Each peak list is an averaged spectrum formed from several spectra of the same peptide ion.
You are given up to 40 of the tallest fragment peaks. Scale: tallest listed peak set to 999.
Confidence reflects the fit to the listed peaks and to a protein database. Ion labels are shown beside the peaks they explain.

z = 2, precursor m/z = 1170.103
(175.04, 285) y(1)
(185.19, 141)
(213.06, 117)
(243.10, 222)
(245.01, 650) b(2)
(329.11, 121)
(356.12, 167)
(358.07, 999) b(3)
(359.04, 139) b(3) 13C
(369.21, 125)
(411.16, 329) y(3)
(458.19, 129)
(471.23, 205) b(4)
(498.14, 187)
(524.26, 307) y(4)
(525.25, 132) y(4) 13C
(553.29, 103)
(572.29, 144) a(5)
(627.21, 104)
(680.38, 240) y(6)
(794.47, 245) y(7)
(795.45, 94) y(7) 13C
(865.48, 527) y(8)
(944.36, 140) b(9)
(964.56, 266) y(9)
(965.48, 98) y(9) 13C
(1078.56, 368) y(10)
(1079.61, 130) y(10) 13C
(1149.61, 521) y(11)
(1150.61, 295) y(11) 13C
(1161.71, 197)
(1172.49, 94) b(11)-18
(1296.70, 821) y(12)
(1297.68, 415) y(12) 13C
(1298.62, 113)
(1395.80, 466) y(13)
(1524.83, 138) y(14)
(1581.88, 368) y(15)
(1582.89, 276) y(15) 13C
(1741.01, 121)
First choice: DELLESAGEVFANVANGVLHVR - near certain, 99%
Calculated monoisotopic mass: 2338.1917 Da

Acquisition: The specimen is from Zea mays. Fragmentation = HCD. Fragment masses are of low resolution, good to about 0.5 m/z.